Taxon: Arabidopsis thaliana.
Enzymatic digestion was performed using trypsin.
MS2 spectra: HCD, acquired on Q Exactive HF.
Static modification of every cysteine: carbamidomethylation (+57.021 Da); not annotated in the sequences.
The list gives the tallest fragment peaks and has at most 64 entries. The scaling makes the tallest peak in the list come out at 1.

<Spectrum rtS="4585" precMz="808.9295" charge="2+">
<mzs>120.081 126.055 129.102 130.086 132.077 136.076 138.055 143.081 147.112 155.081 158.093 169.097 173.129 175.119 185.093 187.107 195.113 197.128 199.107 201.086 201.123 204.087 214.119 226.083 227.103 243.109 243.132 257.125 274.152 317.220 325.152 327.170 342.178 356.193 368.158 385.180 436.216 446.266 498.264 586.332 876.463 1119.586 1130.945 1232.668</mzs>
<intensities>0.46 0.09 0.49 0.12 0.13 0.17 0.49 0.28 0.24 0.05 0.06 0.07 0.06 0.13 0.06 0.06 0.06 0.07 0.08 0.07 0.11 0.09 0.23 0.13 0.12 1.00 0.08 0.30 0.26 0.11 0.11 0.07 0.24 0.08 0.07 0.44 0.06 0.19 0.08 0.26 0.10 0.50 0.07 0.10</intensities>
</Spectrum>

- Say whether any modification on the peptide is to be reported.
  Yes. Reportable: carbamylation on the N-terminus.

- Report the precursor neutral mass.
  That works out to 1615.844 Da: (m/z − 1.00728) × 2.

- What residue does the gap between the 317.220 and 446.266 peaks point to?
  The difference is 129.046, which corresponds to glutamate (E), residue mass 129.043.

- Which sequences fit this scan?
  [+43.0058]-VNQIGSVTESIEAVK, probability 85%

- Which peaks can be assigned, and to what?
  1119.586 (y11), 129.102 (y1-H2O), 385.180 (b3), 257.125 (b2), 143.081 (b1), 147.112 (y1), 446.266 (y4), 130.086 (y1-NH3), 317.220 (y3), 876.463 (y8), 1232.668 (y12), 356.193 (int. NQI), 498.264 (b4), 368.158 (b3-NH3)

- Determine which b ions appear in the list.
  b1, b2, b3 and b4.

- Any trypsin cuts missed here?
  Zero.